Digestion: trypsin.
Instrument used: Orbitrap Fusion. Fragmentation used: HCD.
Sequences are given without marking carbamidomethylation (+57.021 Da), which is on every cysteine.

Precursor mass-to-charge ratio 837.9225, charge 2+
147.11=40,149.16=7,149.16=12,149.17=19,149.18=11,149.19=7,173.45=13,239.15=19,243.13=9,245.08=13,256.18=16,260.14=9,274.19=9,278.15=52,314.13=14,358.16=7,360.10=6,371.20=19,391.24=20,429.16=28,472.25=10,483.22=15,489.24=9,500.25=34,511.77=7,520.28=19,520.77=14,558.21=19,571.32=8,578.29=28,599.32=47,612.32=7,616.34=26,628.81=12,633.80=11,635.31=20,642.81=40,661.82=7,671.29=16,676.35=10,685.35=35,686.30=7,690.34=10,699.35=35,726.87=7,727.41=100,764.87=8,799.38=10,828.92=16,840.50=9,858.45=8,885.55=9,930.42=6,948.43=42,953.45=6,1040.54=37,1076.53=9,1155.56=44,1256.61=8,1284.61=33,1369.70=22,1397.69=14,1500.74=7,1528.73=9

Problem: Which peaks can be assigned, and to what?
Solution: 147.11 = y1 +K, 278.15 = y2 +M, 391.24 = y3 +L, 520.28 = y4 +E, 635.31 = y5 +D, 948.43 = y8 +PTD, 1076.53 = y9 +K, 256.18 = b2 +VR, 371.20 = b3 +D, 500.25 = b4 +E, 599.32 = b5 +V, 727.41 = b6 +K, 1040.54 = b9 +PTD, 520.77 = b9 2+, 1155.56 = b10 +D, 578.29 = b10 2+, 1284.61 = b11 +E, 642.81 = b11 2+, 1397.69 = b12 +L, 699.35 = b12 2+, 1528.73 = b13 +M, 764.87 = b13 2+, 260.14 = y2-H2O, 930.42 = y8-H2O, 239.15 = b2-NH3, 483.22 = b4-NH3, 511.77 = b9-H2O 2+, 633.80 = b11-H2O 2+, 690.34 = b12-H2O 2+, 472.25 = a4, 571.32 = a5, 1256.61 = a11, 1369.70 = a12, 1500.74 = a13, 828.92 = parent-H2O 2+, 243.13 = int. EL, 245.08 = int. DE, 314.13 = int. PTD, 358.16 = int. DEL, 360.10 = int. DDE, 429.16 = int. PTDD, 558.21 = int. PTDDE, 671.29 = int. PTDDEL

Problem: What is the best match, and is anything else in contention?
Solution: {"VRDEVKPTDDELMK": "confident"}

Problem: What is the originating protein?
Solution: peptidylprolyl isomerase (HMPREF0397_0661, D5RBS6), residues 302 to 315.

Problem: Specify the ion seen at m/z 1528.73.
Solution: The annotation at m/z 1528.73 is b13, which stands for the first 13 residues (VRDEVKPTDDELM), charge 1+.

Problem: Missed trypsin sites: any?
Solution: 1 missed: after R2.